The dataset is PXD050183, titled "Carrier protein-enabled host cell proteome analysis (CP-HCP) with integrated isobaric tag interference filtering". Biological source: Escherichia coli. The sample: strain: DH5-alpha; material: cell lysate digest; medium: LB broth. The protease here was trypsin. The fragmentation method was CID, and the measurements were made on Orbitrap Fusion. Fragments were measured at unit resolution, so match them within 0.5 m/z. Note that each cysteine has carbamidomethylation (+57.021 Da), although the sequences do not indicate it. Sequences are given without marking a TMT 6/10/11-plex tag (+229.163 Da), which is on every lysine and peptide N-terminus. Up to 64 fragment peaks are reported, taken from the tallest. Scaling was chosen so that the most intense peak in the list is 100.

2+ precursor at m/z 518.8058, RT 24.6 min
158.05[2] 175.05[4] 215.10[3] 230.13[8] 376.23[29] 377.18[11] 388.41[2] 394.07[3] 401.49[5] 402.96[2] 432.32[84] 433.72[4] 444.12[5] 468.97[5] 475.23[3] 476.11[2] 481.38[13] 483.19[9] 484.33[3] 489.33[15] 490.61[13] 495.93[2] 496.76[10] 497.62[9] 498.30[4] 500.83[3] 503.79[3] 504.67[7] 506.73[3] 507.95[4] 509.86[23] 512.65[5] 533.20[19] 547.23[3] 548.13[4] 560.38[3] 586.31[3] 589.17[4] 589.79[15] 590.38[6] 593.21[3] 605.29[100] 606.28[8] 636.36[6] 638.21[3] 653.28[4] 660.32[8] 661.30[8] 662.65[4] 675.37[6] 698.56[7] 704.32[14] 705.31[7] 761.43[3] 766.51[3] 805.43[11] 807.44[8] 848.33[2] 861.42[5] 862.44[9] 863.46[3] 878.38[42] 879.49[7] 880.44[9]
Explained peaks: {"y1": 175.05, "y4": 432.32, "y5": 547.23, "y6": 660.32, "b1": 377.18, "b3": 605.29, "b4": 704.32, "b5": 805.43, "b6": 862.44, "y1-NH3": 158.05, "y2-NH3": 215.10, "p-H2O²⁺": 509.86, "b3 isotope": 606.28, "b4 isotope": 705.31, "b6 isotope": 863.46}
Interpretation: FLDVTGR
Estimated confidence: very strong, 99%
Modifications: only the fixed ones
Molecular formula: C44[13C]4H78N11[15N]O13
Precursor error: +5.3 ppm
Bond coverage: 6 of 6
Taxon: Escherichia coli
Specificity: one end was not made by the enzyme